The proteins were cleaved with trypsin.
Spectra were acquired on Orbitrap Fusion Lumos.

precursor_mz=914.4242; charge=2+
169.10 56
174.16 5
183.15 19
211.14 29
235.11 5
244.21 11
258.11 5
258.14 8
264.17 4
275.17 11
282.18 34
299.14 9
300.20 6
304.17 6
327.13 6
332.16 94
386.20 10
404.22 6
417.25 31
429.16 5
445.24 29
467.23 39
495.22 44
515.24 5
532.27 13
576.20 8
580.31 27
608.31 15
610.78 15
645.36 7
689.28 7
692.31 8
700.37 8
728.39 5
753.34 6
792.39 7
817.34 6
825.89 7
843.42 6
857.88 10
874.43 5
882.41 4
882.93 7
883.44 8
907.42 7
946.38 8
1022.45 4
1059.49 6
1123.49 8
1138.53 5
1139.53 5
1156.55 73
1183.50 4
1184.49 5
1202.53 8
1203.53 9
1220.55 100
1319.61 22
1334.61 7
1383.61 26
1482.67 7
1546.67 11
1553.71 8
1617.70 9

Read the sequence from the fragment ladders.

The precursor, m/z 914.4242 with charge state 2+, has neutral mass 1826.834 Da.

The y ions, taken from the C-terminus, build up from water plus a proton (19.018):
y2 275.17: +256.15 = a gap that fits K + Q (order open)
y3 404.22: +129.05 = E
y4 532.27: +128.05 = Q
y5 645.36: +113.09 = L/I
y6 792.39: +147.03 = M(+15.99)
y7 907.42: +115.03 = D
y8 1022.45: +115.03 = D
y9 1123.49: +101.04 = T
y10 1220.55: +97.06 = P
y11 1383.61: +163.06 = Y
y12 1546.67: +163.06 = Y
y13 1617.70: +71.03 = A
Delta mass, final y ion to intact peptide (MH+): 210.14 = a gap that fits L/I + P (order open)

Series: b; read from: N-terminus; start: a proton (1.007):
b2 211.14: +210.13 = a gap that fits L/I + P (order open)
b3 282.18: +71.04 = A
b4 445.24: +163.06 = Y
b5 608.31: +163.07 = Y
b 1183.50: +575.19 = a stretch that the mass alone does not identify

Putting the steps together: <gap 210.13>AYYPTDDM[Oxidation]LQE<gap 256.15>. This is not a full sequence. Mass does not tell L from I, so L stands for either.

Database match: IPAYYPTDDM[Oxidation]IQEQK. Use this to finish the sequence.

IP accounts for the 210.13 gap (calc. 210.137).
QK accounts for the 256.15 gap (calc. 256.154).
The peptide's calculated mass is 1826.840 Da.

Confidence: 99%
Annotation:
275.17,y2
404.22,y3
532.27,y4
645.36,y5
792.39,y6
907.42,y7
1022.45,y8
1123.49,y9
1220.55,y10
610.78,y10++
1383.61,y11
692.31,y11++
1546.67,y12
1617.70,y13
857.88,y14++
211.14,b2
282.18,b3
445.24,b4
608.31,b5
1183.50,b10
258.14,y2-NH3
386.20,y3-H2O
515.24,y4-NH3
728.39,y6-CH4SO
843.42,y7-CH4SO
1059.49,y9-CH4SO
1156.55,y10-CH4SO
1202.53,y10-H2O
1319.61,y11-CH4SO
1482.67,y12-CH4SO
1553.71,y13-CH4SO
825.89,y14-CH4SO++
264.17,b3-H2O
183.15,a2
417.25,a4
580.31,a5
169.10,PA internal
235.11,AY internal
258.11,QE internal
299.14,YY-CO internal
327.13,YY internal
332.16,PAY internal
429.16,PTDD internal
495.22,PAYY internal
576.20,PTDDM[Oxidation] internal
689.28,PTDDM[Oxidation]I internal
1203.53,y10-H2O isotope